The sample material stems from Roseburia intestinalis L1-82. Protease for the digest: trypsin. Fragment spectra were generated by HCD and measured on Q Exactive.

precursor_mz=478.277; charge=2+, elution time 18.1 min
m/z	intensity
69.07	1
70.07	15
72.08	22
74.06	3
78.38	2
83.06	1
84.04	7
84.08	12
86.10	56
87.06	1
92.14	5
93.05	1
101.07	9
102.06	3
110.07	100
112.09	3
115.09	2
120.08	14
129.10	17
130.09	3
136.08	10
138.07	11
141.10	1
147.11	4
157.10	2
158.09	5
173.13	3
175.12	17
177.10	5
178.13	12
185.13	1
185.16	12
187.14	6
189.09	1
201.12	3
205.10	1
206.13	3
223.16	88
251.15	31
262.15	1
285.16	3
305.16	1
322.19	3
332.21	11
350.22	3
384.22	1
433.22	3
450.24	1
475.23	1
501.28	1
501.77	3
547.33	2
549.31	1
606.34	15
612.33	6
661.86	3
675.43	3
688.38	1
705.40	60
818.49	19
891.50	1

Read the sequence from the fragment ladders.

The precursor appears at m/z 478.277 with charge 2+; its neutral mass is 954.539 Da.

y fragments, read from the C-terminus, starting with one water and one proton (19.018):
y1 175.12: +156.10 = R
y2 322.19: +147.07 = F
y3 450.24: +128.05 = Q
y4 549.31: +99.07 = V
y5 606.34: +57.03 = G
y6 705.40: +99.06 = V
y7 818.49: +113.09 = L/I
Gap from the last y ion to MH+: 137.06 = H

For the b series, read from the N-terminus and start from a proton (1.007):
b2 251.15: +250.14 = a gap (could be H + L/I, in either order)
b3 350.22: +99.07 = V

The matched sequence, HIVGVQFR, has a theoretical mass of 954.540 Da. The mass differences alone cannot distinguish L from I.

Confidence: 99%
Explained peaks: 72.08 imm(V) | 84.04 imm(Q-NH3) | 86.10 imm(L/I) | 101.07 imm(Q) | 110.07 imm(H) | 112.09 imm(R-NH3) | 120.08 imm(F) | 129.10 internal-VG-CO | 157.10 internal-VG | 158.09 y1-NH3 | 175.12 y1 | 223.16 a2 | 251.15 b2 | 285.16 internal-GVQ | 305.16 y2-NH3 | 322.19 y2 | 332.21 b3-H2O | 350.22 b3 | 384.22 internal-VGVQ | 433.22 y3-NH3 | 450.24 y3 | 549.31 y4 | 606.34 y5 | 688.38 y6-NH3 | 705.40 y6 | 818.49 y7